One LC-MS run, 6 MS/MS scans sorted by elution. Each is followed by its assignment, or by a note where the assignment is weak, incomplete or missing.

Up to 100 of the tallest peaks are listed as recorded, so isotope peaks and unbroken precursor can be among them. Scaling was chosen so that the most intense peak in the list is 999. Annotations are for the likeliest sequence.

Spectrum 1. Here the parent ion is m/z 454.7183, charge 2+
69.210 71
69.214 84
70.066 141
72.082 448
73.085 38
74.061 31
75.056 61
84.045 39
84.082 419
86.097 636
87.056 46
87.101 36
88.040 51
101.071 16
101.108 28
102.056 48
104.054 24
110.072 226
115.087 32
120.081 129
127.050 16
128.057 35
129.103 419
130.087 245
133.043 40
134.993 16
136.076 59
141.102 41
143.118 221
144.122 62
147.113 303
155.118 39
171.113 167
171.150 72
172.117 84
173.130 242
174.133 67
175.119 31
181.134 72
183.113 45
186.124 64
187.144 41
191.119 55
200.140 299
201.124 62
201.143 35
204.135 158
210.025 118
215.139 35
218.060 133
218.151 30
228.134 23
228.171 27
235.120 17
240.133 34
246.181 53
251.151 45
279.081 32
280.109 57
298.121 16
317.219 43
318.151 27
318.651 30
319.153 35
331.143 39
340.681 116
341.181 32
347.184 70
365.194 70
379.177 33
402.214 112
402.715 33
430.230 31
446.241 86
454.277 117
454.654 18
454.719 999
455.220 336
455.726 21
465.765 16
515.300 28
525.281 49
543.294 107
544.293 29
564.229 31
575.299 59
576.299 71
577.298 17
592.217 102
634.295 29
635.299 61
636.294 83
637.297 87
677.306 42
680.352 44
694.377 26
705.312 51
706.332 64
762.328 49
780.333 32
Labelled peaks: none made
Peptide candidates: unidentified

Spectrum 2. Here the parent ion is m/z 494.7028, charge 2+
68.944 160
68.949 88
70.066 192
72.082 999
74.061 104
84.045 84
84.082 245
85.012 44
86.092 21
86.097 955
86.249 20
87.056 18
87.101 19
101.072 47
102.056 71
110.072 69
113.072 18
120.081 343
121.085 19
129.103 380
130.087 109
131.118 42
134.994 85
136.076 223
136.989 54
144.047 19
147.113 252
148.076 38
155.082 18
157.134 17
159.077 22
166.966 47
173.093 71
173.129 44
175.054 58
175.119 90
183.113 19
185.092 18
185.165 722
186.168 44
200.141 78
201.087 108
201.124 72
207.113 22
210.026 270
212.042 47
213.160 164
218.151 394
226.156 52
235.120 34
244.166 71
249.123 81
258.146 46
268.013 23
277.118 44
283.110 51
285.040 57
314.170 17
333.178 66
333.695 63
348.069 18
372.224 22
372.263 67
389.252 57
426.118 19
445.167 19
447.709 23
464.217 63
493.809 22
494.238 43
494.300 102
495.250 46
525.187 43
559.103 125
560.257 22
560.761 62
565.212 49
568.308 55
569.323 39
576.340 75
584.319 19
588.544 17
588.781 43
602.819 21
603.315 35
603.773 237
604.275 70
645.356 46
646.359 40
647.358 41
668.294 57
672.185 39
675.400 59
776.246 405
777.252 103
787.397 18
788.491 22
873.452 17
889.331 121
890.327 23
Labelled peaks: none made
Peptide candidates: no reliable match

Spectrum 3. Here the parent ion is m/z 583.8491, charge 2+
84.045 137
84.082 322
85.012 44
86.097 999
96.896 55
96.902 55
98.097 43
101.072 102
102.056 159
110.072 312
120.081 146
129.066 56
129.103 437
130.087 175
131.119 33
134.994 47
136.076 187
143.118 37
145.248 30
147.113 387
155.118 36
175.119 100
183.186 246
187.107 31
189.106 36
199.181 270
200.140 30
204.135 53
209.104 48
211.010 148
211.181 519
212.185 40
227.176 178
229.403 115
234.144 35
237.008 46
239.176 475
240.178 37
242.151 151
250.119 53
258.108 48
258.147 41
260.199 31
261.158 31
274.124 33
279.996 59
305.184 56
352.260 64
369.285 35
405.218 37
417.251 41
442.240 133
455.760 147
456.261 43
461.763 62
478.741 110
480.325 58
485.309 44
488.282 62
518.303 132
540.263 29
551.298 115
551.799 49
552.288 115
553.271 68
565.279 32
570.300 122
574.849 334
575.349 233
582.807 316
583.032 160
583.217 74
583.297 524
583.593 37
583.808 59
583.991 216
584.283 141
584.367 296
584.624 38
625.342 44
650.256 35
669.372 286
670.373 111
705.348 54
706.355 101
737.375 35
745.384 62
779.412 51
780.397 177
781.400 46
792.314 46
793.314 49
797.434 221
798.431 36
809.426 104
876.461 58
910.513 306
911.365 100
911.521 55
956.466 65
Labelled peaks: none made
Peptide candidates: no reliable match

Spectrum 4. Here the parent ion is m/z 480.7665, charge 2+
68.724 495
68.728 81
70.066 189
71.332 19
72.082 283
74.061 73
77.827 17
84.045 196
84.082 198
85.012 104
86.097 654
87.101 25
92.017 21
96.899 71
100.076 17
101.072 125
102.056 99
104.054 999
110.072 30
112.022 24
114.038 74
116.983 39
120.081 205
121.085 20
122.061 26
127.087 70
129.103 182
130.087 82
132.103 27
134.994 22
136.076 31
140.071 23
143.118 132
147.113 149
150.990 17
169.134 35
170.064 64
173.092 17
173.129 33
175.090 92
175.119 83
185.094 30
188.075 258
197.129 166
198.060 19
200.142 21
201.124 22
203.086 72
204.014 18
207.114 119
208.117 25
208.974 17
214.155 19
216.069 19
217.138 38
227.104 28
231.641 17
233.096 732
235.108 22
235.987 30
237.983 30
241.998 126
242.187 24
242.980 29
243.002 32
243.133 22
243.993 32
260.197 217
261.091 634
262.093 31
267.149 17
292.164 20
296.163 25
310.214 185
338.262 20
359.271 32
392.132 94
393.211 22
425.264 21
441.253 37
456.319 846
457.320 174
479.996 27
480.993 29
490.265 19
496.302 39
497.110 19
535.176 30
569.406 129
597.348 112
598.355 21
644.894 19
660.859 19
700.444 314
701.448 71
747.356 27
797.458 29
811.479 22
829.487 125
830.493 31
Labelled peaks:
147.113 → y1
260.197 → y2
359.271 → y3
700.444 → y6
829.487 → y7
261.091 → b2
129.103 → y1-H2O
130.087 → y1-NH3
242.187 → y2-H2O
811.479 → y7-H2O
233.096 → a2
72.082 → imm. V
84.045 → imm. E-H2O
84.082 → imm. K-NH3
86.097 → imm. L/I
101.072 → imm. Q
102.056 → imm. E
104.054 → imm. M
87.101 → imm. L/I iso1
262.093 → b2 iso1
701.448 → y6 iso1
830.493 → y7 iso1
Peptide candidates:
#1 MEQRGVIK, 30%

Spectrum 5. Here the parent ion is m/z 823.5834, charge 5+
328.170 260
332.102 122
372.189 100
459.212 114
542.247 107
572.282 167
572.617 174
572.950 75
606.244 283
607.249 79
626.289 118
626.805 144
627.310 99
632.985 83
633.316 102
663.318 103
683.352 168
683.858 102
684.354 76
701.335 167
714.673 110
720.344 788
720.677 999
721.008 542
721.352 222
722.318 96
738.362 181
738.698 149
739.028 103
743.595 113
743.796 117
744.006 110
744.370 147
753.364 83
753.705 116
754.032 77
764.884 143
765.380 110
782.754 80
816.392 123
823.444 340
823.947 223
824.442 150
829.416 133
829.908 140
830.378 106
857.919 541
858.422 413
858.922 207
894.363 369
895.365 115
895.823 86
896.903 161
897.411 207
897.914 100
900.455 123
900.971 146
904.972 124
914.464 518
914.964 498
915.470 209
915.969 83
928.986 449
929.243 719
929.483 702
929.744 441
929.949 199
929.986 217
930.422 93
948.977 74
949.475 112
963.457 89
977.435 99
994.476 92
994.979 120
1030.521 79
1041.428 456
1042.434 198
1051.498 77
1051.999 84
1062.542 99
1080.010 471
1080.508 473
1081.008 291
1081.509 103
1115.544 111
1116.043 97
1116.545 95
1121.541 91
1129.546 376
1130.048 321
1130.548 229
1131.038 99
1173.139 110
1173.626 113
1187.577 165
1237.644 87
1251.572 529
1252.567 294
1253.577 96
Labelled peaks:
722.318 → y6
894.363 → y8
1041.428 → y9
1251.572 → y11
626.289 → y11^2
626.805 → b12^2
683.352 → b13^2
764.884 → b14^2
829.416 → b15^2
857.919 → b16^2
572.282 → b16^3
914.464 → b17^2
994.476 → b18^2
663.318 → b18^3
1051.498 → b19^2
701.335 → b19^3
1080.010 → b20^2
720.344 → b20^3
1129.546 → b21^2
753.364 → b21^3
977.435 → y9-CH4SO
1187.577 → y11-CH4SO
328.170 → int VPM
332.102 → int C(cam)NG
459.212 → int PMVM
606.244 → int PMVMM(ox)
572.617 → b16^3 iso1
572.950 → b16^3 iso2
607.249 → int PMVMM(ox) iso1
627.310 → b12^2 iso1
683.858 → b13^2 iso1
684.354 → b13^2 iso2
720.677 → b20^3 iso1
721.008 → b20^3 iso2
765.380 → b14^2 iso1
858.422 → b16^2 iso1
858.922 → b16^2 iso2
895.365 → y8 iso1
914.964 → b17^2 iso1
915.470 → b17^2 iso2
915.969 → b17^2 iso3
994.979 → b18^2 iso1
1042.434 → y9 iso1
1051.999 → b19^2 iso1
1080.508 → b20^2 iso1
1081.008 → b20^2 iso2
1081.509 → b20^2 iso3
1130.048 → b21^2 iso1
1130.548 → b21^2 iso2
1252.567 → y11 iso1
1253.577 → y11 iso2
Peptide candidates:
#1 TRAFITHSGSHGIYEGIC(cam)NGVPMVMM(ox)PLFGDQM(ox)DNAK, 35%
#2 TRAFITHSGSHGIYEGIC(cam)NGVPMVM(ox)MPLFGDQM(ox)DNAK, 30%
#3 TRAFITHSGSHGIYEGIC(cam)NGVPM(ox)VMMPLFGDQM(ox)DNAK, 20%

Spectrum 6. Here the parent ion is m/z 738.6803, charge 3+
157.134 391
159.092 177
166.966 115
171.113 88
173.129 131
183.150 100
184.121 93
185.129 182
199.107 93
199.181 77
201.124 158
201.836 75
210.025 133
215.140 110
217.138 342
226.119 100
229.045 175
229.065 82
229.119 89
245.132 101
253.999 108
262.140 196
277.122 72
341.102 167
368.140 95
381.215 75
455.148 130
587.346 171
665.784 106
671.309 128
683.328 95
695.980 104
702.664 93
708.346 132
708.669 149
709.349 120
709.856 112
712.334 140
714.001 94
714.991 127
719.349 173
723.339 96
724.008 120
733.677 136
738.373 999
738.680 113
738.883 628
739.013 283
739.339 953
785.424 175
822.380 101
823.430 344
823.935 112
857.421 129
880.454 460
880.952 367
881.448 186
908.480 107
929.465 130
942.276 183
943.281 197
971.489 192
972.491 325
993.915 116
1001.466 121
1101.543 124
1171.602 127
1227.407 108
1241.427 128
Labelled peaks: none made
Peptide candidates: unidentified

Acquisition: Species: Mus musculus. The study asks how the mRNA-binding protein CLUH organises mitochondrial metabolism in liver cells in response to nutrients. Label-free proteomics compared primary hepatocytes from liver-specific Cluh knockout mice and wild-type littermates, under basal glucose-rich medium and after 2 h of HBSS starvation. Enzymatic digestion was performed using trypsin. Instrument: Q Exactive, HCD.